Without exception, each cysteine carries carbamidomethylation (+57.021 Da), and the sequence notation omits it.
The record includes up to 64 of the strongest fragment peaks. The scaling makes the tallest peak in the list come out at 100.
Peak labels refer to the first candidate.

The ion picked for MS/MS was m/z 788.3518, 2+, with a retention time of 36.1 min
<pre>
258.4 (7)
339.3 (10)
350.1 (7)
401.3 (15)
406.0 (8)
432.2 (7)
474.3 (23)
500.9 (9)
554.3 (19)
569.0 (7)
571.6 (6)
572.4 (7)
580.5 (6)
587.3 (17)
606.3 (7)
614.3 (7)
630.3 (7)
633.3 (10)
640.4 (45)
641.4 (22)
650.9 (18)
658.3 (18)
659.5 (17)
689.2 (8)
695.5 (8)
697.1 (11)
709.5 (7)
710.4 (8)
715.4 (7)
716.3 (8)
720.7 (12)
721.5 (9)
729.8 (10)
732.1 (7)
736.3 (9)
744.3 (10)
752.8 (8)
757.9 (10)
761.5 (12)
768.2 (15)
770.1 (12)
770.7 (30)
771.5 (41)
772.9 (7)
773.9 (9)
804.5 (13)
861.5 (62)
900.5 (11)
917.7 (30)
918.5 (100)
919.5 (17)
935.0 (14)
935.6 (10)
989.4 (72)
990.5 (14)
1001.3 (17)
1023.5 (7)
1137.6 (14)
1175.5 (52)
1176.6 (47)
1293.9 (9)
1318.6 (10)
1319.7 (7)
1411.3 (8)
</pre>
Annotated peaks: 554.3: y4 | 804.5: y6 | 861.5: y7 | 918.5: y8 | 989.4: y9 | 1175.5: y10 | 1318.6: y11 | 709.5: y12++ | 401.3: b4 | 587.3: b5 | 658.3: b6 | 715.4: b7 | 935.6: b9 | 1137.6: b11 | 900.5: y8-H2O | 640.4: b6-H2O | 630.3: a6 | 919.5: y8 isotope | 990.5: y9 isotope | 1176.6: y10 isotope | 1319.7: y11 isotope
Best hit: GTVE[+14.0157]WAGGYSDYEK
Confidence in the match: 90%
Other contenders: none
Mods: methylation on E4; Theoretical neutral mass: 1574.6889 Da; Share of listed intensity explained: 53%; Backbone bonds with an ion: 10 of 13; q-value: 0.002; Residues whose order the peaks leave open: G1-T2, Y12-K14

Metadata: The sample analysed here came from Verticillium longisporum. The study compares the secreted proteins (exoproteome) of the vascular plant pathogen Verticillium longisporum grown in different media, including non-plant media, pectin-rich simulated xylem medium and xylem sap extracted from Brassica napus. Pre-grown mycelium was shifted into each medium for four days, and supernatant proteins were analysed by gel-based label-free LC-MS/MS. The sample: strain: Vl43; material: culture supernatant (exoproteome); medium: simulated xylem medium; time: 4 days in test medium after 4 days pre-culture. The proteins had been digested by trypsin. Spectra were acquired by CID fragmentation; the instrument was LTQ Orbitrap Velos. Fragment masses are of low resolution, good to about 0.5 m/z.